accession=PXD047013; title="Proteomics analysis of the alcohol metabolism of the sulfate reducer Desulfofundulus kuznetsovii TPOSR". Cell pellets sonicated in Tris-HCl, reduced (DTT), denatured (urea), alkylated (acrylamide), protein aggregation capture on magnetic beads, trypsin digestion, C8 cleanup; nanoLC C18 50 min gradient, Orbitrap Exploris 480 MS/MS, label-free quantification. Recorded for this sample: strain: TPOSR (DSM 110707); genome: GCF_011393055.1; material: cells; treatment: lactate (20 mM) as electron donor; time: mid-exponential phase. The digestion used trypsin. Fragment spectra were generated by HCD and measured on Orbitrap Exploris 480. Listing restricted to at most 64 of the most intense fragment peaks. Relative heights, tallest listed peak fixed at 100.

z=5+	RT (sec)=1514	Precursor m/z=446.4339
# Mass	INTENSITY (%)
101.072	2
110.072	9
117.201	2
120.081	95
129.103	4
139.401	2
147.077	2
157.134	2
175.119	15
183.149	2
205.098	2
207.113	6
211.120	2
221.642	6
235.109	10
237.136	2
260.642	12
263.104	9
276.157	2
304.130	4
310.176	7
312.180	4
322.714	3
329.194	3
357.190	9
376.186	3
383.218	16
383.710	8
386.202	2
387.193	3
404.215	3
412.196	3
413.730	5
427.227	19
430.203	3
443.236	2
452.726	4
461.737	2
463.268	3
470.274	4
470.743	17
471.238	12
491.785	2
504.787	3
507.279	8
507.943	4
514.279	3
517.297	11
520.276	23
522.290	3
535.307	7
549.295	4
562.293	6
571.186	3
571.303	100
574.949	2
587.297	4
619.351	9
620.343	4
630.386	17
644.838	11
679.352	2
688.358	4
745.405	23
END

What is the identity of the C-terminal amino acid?
R (arginine).

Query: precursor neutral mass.
The expression (m/z − 1.00728) × 5 evaluates to 2227.133 Da.

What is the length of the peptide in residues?
19 amino acid residues.

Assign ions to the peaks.
* 110.07 = imm H
* 120.08 = imm F
* 175.12 = y1
* 207.11 = internal FS-28
* 211.12 = b2-17
* 235.11 = internal FS
* 237.14 = internal VH
* 260.64 = y4^2
* 263.10 = internal DF
* 276.16 = b7^3
* 310.18 = y5^2
* 312.18 = y2
* 329.19 = a3
* 357.19 = b3
* 383.22 = y3
* 383.71 = y6^2
* 413.73 = b7^2
* 427.23 = y7^2
* 461.74 = y8-18^2
* 463.27 = b8^2
* 470.27 = b4
* 470.74 = y8^2
* 471.24 = internal SFVH
* 504.79 = b9-18^2
* 520.28 = y4
* 562.29 = b10-18^2
* 571.30 = b10^2
* 619.35 = y5
* 644.84 = b11^2
* 679.35 = b12-18^2
* 688.36 = b12^2

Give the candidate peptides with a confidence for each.
ARELAERVTDFSSFVHAHR
Est. probability: 99%
Next best: none